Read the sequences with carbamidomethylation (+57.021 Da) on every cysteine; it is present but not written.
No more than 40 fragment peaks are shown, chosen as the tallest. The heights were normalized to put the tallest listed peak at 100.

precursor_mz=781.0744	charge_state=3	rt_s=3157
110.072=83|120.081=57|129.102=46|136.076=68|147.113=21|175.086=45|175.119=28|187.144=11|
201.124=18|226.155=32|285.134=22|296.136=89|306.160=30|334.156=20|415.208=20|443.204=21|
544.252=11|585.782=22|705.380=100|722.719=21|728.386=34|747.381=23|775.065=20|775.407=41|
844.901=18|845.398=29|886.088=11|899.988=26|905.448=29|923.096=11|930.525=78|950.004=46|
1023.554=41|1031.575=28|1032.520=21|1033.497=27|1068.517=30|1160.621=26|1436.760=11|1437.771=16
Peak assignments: H immonium 110.07, F immonium 120.08, y1-H2O 129.10, Y immonium 136.08, y1 147.11, int(SI) 201.12, int(PK) 226.16, int(HF) 285.13, b3 296.14, a4 415.21, b4 443.20, b5 544.25, y7 705.38, y19+++ 728.39, precursor-H2O+++ 775.07, precursor-NH3+++ 775.41, b8 905.45, y9 930.53, y17++ 950.00, y18++ 1023.55, y10 1031.58, b9 1068.52, y11 1160.62, y13 1436.76, y13 isotope 1437.77
Best hit: TGHFTFTLYLETPKPSISSSK
Certainty: 0.99
Calculated monoisotopic mass: 2340.2002 Da | Precursor mass error: +0.5 ppm | Explained intensity: 74% | Bonds covered: 11 of 20 | Protein: Pregnancy-specific beta-1-glycoprotein 8 (PSG8, Q9UQ74)

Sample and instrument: The sample was sourced from Homo sapiens. Fragmentation was carried out by HCD.